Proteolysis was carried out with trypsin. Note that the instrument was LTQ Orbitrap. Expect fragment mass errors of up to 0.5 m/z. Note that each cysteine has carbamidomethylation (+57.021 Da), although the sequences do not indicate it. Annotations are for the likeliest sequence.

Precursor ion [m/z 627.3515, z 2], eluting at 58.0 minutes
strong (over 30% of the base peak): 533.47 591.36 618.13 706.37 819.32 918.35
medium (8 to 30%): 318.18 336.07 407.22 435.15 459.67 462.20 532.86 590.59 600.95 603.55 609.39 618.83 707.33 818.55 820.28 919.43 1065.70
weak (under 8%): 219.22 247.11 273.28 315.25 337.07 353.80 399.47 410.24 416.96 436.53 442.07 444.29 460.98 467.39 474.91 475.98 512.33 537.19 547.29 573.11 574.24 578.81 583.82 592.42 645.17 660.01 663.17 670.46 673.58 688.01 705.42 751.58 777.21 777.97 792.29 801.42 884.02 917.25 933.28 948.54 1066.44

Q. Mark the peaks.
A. {"y2": 315.25, "y3": 462.20, "y4": 591.36, "y5": 706.37, "y5²⁺": 353.80, "y6": 819.32, "y6²⁺": 410.24, "y7": 918.35, "y7²⁺": 459.67, "y8": 1065.70, "y8²⁺": 533.47, "y9²⁺": 583.82, "b3": 336.07, "b4": 435.15, "b6": 663.17, "b7": 792.29, "y3-H2O": 444.29, "y6-H2O": 801.42, "b3-H2O": 318.18, "b6-H2O": 645.17, "a4": 407.22, "precursor-H2O²⁺": 618.13, "y4 13C": 592.42, "y5 13C": 707.33, "y6 13C": 820.28, "y7 13C": 919.43}

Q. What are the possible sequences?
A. STFVLDEFK[Label:13C(6)]R[Label:13C(6)]
P(correct): 0.99
Alternative assignments: none in contention

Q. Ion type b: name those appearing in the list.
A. b3, b4, b6 and b7.